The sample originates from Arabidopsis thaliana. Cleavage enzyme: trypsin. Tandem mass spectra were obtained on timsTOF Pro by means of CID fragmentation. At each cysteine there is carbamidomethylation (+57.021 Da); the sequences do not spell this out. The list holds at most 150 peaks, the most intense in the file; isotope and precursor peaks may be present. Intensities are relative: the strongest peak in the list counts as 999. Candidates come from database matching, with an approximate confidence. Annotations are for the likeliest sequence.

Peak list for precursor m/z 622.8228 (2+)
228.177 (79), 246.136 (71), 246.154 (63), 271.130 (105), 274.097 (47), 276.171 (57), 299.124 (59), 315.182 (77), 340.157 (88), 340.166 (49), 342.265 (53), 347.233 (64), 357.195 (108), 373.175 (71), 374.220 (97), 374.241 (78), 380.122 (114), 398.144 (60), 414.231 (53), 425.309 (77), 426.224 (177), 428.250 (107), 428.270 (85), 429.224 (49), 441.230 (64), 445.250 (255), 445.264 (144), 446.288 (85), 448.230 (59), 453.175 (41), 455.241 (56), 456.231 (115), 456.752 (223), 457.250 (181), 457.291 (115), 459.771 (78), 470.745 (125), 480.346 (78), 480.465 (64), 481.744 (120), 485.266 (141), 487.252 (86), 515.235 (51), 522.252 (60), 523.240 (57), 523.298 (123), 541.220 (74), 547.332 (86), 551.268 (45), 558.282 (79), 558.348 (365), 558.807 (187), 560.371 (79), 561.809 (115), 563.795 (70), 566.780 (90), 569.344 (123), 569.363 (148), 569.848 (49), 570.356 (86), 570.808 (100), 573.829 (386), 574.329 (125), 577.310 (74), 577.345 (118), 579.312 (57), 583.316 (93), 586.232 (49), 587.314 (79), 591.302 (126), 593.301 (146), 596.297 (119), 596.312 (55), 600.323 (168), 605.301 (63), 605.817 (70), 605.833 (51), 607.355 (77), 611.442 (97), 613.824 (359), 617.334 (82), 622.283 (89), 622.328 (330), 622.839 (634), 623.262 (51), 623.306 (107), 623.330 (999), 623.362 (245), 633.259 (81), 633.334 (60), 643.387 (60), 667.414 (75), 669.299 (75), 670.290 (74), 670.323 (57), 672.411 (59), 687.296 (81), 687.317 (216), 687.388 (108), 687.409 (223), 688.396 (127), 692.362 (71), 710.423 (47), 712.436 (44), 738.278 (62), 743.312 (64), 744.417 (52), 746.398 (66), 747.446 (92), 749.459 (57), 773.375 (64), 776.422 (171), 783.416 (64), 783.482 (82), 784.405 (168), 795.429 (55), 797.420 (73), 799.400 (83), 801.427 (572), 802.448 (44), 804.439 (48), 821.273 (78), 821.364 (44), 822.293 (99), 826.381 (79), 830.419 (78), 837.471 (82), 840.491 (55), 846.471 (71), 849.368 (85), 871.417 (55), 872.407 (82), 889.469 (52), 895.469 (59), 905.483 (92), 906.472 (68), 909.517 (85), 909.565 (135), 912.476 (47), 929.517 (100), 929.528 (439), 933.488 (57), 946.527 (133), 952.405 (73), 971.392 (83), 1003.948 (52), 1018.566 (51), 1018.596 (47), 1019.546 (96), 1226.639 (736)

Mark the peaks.
  246.154 y2 +AR
  374.220 y3 +Q
  445.250 y4 +A
  558.348 y5 +I
  687.388 y6 +E
  801.427 y7 +N
  929.517 y8 +K
  558.282 b4
  687.317 b5 +E
  357.195 y3-NH3
  783.416 y7-H2O
  784.405 y7-NH3
  456.752 y8-NH3++
  426.224 b3-H2O
  669.299 b5-H2O
  670.290 b5-NH3
  613.824 parent-H2O++
  457.250 y8-NH3++ M+1

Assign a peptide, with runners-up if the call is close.
1. EWKNEIAQAR, probability 99%

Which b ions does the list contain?
b4 and b5.

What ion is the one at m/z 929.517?
That's y8 at m/z 929.517, in other words the last 8 residues (KNEIAQAR), charge 1+.

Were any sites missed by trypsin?
Uncut after K3; total 1.